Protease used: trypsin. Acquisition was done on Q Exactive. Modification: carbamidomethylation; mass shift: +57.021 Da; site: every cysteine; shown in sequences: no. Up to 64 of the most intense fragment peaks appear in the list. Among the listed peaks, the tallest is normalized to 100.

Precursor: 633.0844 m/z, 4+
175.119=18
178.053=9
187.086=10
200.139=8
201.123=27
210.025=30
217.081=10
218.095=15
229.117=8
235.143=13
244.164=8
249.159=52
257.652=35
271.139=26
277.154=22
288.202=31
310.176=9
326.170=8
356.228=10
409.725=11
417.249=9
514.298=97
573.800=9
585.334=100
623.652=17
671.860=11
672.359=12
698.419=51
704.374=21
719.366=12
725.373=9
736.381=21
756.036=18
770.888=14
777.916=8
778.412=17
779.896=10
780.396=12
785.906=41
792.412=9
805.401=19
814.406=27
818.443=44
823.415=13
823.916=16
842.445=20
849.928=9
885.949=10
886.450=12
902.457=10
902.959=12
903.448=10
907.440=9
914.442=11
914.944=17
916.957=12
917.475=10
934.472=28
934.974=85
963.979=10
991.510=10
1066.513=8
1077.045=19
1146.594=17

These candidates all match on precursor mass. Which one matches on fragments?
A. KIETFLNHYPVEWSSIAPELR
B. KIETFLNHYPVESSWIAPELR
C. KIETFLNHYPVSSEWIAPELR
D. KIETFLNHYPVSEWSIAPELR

The answer is KIETFLNHYPVESSWIAPELR, option B. For the b and y ions, the match counts are 12 for A, 14 for B, 12 for C and 12 for D.

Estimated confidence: confident
Peak assignments:
| m/z | ion |
|---|---|
| 175.119 | y1+ |
| 257.652 | y4++ |
| 288.202 | y2+ |
| 310.176 | b5++ |
| 326.170 | PVE internal |
| 417.249 | y3+ |
| 514.298 | y4+ |
| 573.800 | b9++ |
| 585.334 | y5+ |
| 671.860 | b11++ |
| 672.359 | b11++ isotope |
| 698.419 | y6+ |
| 736.381 | b12++ |
| 770.888 | b13-H2O++ |
| 779.896 | b13++ |
| 780.396 | b13++ isotope |
| 814.406 | b14-H2O++ |
| 823.415 | b14++ |
| 823.916 | b14++ isotope |
| 907.440 | b15-H2O++ |
| 1146.594 | b9+ |